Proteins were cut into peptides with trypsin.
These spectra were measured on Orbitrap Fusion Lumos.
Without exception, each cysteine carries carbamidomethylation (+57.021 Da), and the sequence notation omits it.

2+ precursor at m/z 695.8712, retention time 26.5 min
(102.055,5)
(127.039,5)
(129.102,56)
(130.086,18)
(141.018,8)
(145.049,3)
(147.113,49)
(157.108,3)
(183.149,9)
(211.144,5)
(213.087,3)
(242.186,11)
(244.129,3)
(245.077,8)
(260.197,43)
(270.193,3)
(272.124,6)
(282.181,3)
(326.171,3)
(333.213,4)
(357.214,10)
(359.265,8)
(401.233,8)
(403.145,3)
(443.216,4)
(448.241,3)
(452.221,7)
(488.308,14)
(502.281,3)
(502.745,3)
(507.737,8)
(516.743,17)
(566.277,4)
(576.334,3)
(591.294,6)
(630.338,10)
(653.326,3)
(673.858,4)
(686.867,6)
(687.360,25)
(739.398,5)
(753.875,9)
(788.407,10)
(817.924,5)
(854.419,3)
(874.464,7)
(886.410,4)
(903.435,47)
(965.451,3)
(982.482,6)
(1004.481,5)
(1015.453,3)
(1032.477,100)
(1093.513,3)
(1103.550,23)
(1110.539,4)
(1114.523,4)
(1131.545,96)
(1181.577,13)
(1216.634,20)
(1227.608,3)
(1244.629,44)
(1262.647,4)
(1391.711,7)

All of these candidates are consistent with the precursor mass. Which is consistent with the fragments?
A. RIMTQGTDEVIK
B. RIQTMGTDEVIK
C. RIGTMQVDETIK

Pick A, RIMTQGTDEVIK. Matched b and y ions: 17 for A, 15 for B and 7 for C.

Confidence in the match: 99%
Ions assigned:
- y_1, 147.113
- y_2, 260.197
- y_3, 359.265
- y_4, 488.308
- b_2, 270.193
- b_3, 401.233
- b_4, 502.281
- b_5, 630.338
- b_6, 687.360
- b_7, 788.407
- b_8, 903.435
- b_8^2+, 452.221
- b_9, 1032.477
- b_9^2+, 516.743
- b_10, 1131.545
- b_10^2+, 566.277
- b_11, 1244.629
- y_1-H2O, 129.102
- y_1-NH3, 130.086
- y_2-H2O, 242.186
- y_11-H2O, 1216.634
- b_8-NH3, 886.410
- b_8-H2O^2+, 443.216
- b_9-NH3, 1015.453
- b_9-H2O^2+, 507.737
- b_10-NH3, 1114.523
- b_11-NH3, 1227.608
- a_9, 1004.481
- a_10, 1103.550
- parent-H2O^2+, 686.867
- int. DE, 245.077
- int. GTDE, 403.145
- immonium E, 102.055